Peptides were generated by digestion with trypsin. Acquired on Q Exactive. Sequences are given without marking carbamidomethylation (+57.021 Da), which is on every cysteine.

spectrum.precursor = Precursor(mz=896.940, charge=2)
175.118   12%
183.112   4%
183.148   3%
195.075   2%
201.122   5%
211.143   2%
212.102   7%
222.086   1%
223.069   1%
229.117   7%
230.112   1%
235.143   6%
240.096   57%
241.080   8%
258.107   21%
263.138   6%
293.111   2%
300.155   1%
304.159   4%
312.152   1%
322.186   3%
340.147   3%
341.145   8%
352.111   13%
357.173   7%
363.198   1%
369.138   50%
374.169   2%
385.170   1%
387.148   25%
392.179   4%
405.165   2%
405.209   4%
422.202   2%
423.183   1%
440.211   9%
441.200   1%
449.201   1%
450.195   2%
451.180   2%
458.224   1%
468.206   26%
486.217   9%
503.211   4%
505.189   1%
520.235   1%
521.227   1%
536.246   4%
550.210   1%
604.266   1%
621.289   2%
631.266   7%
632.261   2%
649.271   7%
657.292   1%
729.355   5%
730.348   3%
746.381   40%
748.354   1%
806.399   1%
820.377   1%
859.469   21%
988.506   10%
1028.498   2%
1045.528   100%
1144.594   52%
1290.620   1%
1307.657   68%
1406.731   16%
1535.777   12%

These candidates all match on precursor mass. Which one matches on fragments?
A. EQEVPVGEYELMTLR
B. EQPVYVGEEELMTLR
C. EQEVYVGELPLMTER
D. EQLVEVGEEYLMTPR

(C)

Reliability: confident
Matched peaks:
175.12: y1
304.16: y2
405.21: y3
536.25: y4
746.38: y6
859.47: y7
988.51: y8
1045.53: y9
1144.59: y10
1307.66: y11
1406.73: y12
1535.78: y13
258.11: b2
387.15: b3
486.22: b4
748.35: b6
729.36: y6-NH3
1028.50: y9-NH3
1290.62: y11-NH3
240.10: b2-H2O
241.08: b2-NH3
369.14: b3-H2O
468.21: b4-H2O
631.27: b5-H2O
230.11: a2
458.22: a4
183.15: internal-LP-CO
201.12: internal-EV-CO
211.14: internal-LP
229.12: internal-EV
235.14: internal-VY-CO
263.14: internal-VY
300.16: internal-GEL
357.17: internal-QEV
374.17: internal-EVY-H2O
392.18: internal-EVY
449.20: internal-YVGE
520.24: internal-QEVY